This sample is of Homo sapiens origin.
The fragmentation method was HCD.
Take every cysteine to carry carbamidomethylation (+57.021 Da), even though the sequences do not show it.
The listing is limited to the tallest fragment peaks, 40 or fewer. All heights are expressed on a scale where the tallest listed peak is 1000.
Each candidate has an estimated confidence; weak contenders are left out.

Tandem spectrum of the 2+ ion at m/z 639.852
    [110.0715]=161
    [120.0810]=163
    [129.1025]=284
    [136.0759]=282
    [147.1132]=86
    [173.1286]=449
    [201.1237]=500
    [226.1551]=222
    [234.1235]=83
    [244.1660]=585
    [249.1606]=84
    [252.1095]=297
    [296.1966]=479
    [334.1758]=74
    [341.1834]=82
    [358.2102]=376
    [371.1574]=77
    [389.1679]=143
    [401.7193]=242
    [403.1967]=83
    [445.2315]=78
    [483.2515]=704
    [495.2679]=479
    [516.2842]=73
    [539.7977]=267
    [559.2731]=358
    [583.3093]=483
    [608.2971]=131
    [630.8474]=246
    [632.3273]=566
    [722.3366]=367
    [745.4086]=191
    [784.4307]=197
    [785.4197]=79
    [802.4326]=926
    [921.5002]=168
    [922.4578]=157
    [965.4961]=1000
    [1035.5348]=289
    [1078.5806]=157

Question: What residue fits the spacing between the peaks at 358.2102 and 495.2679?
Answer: Peak-to-peak difference 137.0577; matches histidine (H), residue mass 137.0589.

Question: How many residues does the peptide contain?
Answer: Residues: 11.

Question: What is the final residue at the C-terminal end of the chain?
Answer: Lysine, K.

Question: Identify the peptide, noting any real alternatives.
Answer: LSIYGLHHNPK
Chance of being right: 0.99

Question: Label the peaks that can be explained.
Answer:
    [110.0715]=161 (imm H)
    [120.0810]=163 (?)
    [129.1025]=284 (y1-H2O)
    [136.0759]=282 (imm Y)
    [147.1132]=86 (y1)
    [173.1286]=449 (a2)
    [201.1237]=500 (b2)
    [226.1551]=222 (y2-H2O)
    [234.1235]=83 (?)
    [244.1660]=585 (y2)
    [249.1606]=84 (?)
    [252.1095]=297 (internal HN)
    [296.1966]=479 (b3-H2O)
    [334.1758]=74 (internal IYG)
    [341.1834]=82 (y3-NH3)
    [358.2102]=376 (y3)
    [371.1574]=77 (?)
    [389.1679]=143 (internal HHN)
    [401.7193]=242 (y7++)
    [403.1967]=83 (?)
    [445.2315]=78 (internal GLHH)
    [483.2515]=704 (y8++)
    [495.2679]=479 (y4)
    [516.2842]=73 (b5-H2O)
    [539.7977]=267 (y9++)
    [559.2731]=358 (?)
    [583.3093]=483 (y10++)
    [608.2971]=131 (?)
    [630.8474]=246 (prec-H2O++)
    [632.3273]=566 (y5)
    [722.3366]=367 (?)
    [745.4086]=191 (y6)
    [784.4307]=197 (b7)
    [785.4197]=79 (?)
    [802.4326]=926 (y7)
    [921.5002]=168 (b8)
    [922.4578]=157 (?)
    [965.4961]=1000 (y8)
    [1035.5348]=289 (b9)
    [1078.5806]=157 (y9)